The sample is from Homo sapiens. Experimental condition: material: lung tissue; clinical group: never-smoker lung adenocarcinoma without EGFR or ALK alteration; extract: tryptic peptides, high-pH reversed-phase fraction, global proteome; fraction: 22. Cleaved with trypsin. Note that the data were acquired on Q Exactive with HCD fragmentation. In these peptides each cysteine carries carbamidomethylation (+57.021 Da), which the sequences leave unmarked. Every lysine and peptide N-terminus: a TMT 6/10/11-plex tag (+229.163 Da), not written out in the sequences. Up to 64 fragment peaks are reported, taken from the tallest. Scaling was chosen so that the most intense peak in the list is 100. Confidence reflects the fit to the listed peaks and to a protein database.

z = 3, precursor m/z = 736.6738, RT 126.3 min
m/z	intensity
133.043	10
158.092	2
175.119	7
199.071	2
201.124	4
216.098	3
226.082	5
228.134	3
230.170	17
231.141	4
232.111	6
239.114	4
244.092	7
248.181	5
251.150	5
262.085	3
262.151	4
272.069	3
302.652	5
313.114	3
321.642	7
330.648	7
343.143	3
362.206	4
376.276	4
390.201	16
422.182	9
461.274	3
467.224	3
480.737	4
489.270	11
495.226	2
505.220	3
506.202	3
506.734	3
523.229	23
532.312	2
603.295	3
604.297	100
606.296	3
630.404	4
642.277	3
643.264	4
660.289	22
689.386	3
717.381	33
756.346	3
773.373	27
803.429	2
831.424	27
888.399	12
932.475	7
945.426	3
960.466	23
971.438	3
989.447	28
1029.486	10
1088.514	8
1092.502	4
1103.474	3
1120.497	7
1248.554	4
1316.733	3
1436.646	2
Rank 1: CVDINECVTDLHTCSR, 99%
Modified residues: only the fixed ones; Molecular formula: C85[13C]4H147N26[15N]O32S3; Mass error: +1.1 ppm; Matched intensity: 88%; Bond coverage: 15 of 15; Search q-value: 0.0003; From protein: Isoform 2 of Fibulin-2 (FBLN2, P98095-2); Protein positions: 764-779; Observed mass: 2207.000 Da; Order taken from the database: none
Interpreted peaks:
133.043	10	imm(C(cam))
158.092	2	y1-NH3+
175.119	7	y1+
199.071	2	unassigned
201.124	4	internal VT
216.098	3	internal NE-CO
226.082	5	internal NE-H2O
228.134	3	internal IN
230.170	17	whole tag
231.141	4	unassigned
232.111	6	unassigned
239.114	4	internal HT
244.092	7	internal NE
248.181	5	unassigned
251.150	5	internal LH
262.085	3	internal TC
262.151	4	y2+
272.069	3	unassigned
302.652	5	unassigned
313.114	3	unassigned
321.642	7	y5-H2O++
330.648	7	y5++
343.143	3	unassigned
362.206	4	a1+
376.276	4	unassigned
390.201	16	b1+
422.182	9	y3+
461.274	3	a2+
467.224	3	internal TDLH
480.737	4	unassigned
489.270	11	b2+
495.226	2	y8++
505.220	3	y4-H2O+
506.202	3	y4-NH3+
506.734	3	unassigned
523.229	23	y4+
532.312	2	unassigned
603.295	3	unassigned
604.297	100	b3+
606.296	3	unassigned
630.404	4	unassigned
642.277	3	y5-H2O+
643.264	4	y5-NH3+
660.289	22	y5+
689.386	3	a4+
717.381	33	b4+
756.346	3	y6-NH3+
773.373	27	y6+
803.429	2	a5+
831.424	27	b5+
888.399	12	y7+
932.475	7	a6+
945.426	3	unassigned
960.466	23	b6+
971.438	3	y8-H2O+
989.447	28	y8+
1029.486	10	unassigned
1088.514	8	y9+
1092.502	4	a7+
1103.474	3	b7-NH3+
1120.497	7	b7+
1248.554	4	y10+
1316.733	3	unassigned
1436.646	2	unassigned